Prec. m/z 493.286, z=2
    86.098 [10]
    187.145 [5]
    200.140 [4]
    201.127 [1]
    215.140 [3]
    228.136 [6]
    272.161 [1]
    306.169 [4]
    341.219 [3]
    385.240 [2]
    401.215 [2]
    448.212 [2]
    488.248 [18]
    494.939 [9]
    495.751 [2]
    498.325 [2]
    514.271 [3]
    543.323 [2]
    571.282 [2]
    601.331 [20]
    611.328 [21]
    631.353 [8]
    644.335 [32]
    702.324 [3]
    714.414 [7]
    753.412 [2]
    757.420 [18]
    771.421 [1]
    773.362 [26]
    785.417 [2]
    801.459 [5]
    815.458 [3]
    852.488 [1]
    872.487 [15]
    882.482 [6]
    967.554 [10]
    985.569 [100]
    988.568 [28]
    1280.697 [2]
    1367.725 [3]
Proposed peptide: IGTLLSPER (prob. 0.70); or LGTLLSPER (prob. 0.30)
Observed mass: 984.557 Da
Peaks accounted for (top candidate): y3 +PER (401.215), y4 +S (488.248), y5 +L (601.331), y6 +L (714.414), y7 +T (815.458), y8 +G (872.487), b3 +IGT (272.161), b4 +L (385.240), b5 +L (498.325), prec (985.569), imm L/I (86.098)

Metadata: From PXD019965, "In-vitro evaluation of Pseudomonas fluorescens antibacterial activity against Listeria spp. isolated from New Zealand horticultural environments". Sample origin: Pseudomonas fluorescens. Experimental condition: material: cells; medium: BHI broth; time: 24 h growth; extract: whole-cell lysate, tryptic digest. Digestion enzyme: trypsin. Instrument used: TripleTOF 6600.